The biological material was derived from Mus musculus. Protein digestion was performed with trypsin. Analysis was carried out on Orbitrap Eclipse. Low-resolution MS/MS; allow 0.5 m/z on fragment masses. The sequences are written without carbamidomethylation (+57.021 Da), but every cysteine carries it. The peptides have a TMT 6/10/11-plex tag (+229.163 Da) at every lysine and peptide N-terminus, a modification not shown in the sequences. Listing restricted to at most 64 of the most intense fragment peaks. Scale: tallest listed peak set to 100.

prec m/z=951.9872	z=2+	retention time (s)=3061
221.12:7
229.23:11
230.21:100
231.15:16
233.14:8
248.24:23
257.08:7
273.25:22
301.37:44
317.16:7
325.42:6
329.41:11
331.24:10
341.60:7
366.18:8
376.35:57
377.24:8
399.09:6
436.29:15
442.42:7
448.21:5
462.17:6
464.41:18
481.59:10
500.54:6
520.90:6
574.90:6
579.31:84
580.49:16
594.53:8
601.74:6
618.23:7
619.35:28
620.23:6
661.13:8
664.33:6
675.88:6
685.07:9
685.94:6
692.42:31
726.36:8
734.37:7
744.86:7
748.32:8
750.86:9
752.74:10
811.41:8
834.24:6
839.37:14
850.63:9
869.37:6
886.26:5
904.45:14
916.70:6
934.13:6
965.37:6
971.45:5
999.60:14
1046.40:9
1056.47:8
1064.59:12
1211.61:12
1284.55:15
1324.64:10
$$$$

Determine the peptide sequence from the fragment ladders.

Precursor (2+) at m/z 951.9872: neutral mass 1901.960 Da.

Take water plus a proton (19.018) as the start and read the y series from the C-terminus:
y1 376.35: +357.33 = K(+229.16)
y3 619.35: +243.00 = a gap that fits D + Q, or E + N, or G + W, or R + S (order open)
y4 734.37: +115.02 = D
y6 904.45: +170.08 = a gap that fits A + V, or G + L/I (order open)
y7 1064.59: +160.14 = C(+57.02)
y8 1211.61: +147.02 = F
y9 1324.64: +113.03 = L/I
Step from the final y ion to the whole peptide (MH+): 578.33 = a gap that fits W + Y, after taking off the terminal +229.16 (order open)

The b series is read from the N-terminus and starts from a proton (1.007):
b1 301.37: +300.36 = A with the terminal +229.16
b2 464.41: +163.04 = Y
b3 579.31: +114.90 = D
b4 692.42: +113.11 = L/I
b5 839.37: +146.95 = F
b6 999.60: +160.23 = C(+57.02)
b7 1056.47: +56.87 = G
b9 1284.55: +228.08 = a gap that fits D + L/I, or E + V, or M + P, or N + N (order open)
From the last b ion to the whole peptide (MH+ - H2O): 600.41 = an unresolved gap

From b 1056.47, y 734.37 and the neutral mass: 113.13 = L/I

So far the sequence reads AYDLFCGLD<243.00>K, with masses in place of the unread parts. Read L as L or I.

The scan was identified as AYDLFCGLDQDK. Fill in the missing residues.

243.00: QD, 243.086 by calculation
Peptide mass: 1901.960 Da (calculated).

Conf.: confident
Identified fragments: 273.25: a_1 | 301.37: b_1 | 376.35: y_1 | 377.24: y_1 iso1 | 436.29: a_2 | 464.41: b_2 | 579.31: b_3 | 580.49: b_3 iso1 | 619.35: y_3 | 620.23: y_3 iso1 | 664.33: a_4 | 692.42: b_4 | 734.37: y_4 | 811.41: a_5 | 839.37: b_5 | 904.45: y_6 | 971.45: a_6 | 999.60: b_6 | 1056.47: b_7 | 1064.59: y_7 | 1211.61: y_8 | 1284.55: b_9 | 1324.64: y_9